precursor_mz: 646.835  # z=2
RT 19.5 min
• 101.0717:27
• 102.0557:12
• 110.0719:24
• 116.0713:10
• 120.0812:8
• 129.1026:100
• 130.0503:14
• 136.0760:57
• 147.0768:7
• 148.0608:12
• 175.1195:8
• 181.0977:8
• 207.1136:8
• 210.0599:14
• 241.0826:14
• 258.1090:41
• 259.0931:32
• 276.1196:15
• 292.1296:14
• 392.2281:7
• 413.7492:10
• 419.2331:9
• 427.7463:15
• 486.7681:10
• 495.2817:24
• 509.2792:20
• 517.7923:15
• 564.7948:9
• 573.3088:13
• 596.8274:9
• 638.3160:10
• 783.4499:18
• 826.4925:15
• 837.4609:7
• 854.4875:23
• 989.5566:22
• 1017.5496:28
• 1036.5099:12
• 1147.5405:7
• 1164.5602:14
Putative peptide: KQERLQAYQE, probability 99%
Molecular formula: C55H89N17O19
Calculated monoisotopic mass: 1291.6521 Da
Bonds covered: 6 of 9
Measured neutral mass: 1291.655 Da
Stretches of unproven order: E3-Q6
Peak assignments: immonium Q = 101.0717, immonium E = 102.0557, y(1)-H2O = 130.0503, immonium Y = 136.0760, y(1) = 148.0608, y(2)-H2O = 258.1090, y(2)-NH3 = 259.0931, y(2) = 276.1196, int YQ = 292.1296, b(6)²⁺ = 392.2281, b(7)-NH3²⁺ = 419.2331, b(7)²⁺ = 427.7463, b(8)²⁺ = 509.2792, b(9)-NH3²⁺ = 564.7948, b(9)²⁺ = 573.3088, parent-NH3²⁺ = 638.3160, b(6) = 783.4499, a(7) = 826.4925, b(7)-NH3 = 837.4609, b(7) = 854.4875, a(8) = 989.5566, b(8) = 1017.5496, y(8) = 1036.5099, y(9)-NH3 = 1147.5405, y(9) = 1164.5602

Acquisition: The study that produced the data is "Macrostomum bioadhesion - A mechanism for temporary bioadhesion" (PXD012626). The specimen is from Macrostomum lignano. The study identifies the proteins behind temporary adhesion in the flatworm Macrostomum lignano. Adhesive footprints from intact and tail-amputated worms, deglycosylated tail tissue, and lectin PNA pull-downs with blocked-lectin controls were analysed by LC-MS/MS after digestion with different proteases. Peptides were produced with Lys-N as the protease. Instrument: Q Exactive, HCD.